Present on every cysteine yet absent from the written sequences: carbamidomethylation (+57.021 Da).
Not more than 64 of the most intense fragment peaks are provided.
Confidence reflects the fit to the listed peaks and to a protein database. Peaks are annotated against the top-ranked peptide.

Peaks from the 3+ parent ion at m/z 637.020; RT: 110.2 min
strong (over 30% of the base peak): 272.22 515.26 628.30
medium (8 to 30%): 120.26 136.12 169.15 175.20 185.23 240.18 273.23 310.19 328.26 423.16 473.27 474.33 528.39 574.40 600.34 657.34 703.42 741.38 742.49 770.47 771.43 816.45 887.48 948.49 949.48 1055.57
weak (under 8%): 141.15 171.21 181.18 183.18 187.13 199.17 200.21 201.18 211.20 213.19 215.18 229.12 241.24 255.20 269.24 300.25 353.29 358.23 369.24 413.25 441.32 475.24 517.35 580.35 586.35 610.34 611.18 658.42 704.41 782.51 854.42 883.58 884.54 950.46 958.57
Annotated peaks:
- 175.20: y1
- 269.24: b2
- 515.26: b4
- 517.35: y4
- 528.39: y10++
- 574.40: y5
- 600.34: a5
- 610.34: b5-H2O
- 628.30: b5
- 703.42: y6
- 704.41: y6 13C
- 741.38: b6
- 742.49: b6 13C
- 816.45: y7
- 854.42: b7
- 887.48: y8
- 958.57: y9
- 1055.57: y10
Leading candidate: (+26.02)-LEMDILIPAALEGQITR
Chance of being right: 0.90
Modified residues: an acetaldehyde adduct on the N-terminus
Calculated mass: 1908.0390 Da
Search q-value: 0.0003
Measured neutral mass: 1908.038 Da
Order not shown by the fragments: L1-E2, M3-D4, Q14-T16

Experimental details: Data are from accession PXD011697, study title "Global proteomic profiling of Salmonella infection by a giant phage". This one is from Salmonella phage SPN3US. The sample was digested using trypsin. The peptides were measured on Orbitrap Fusion Lumos. The fragment scans are low resolution (about ±0.5 m/z).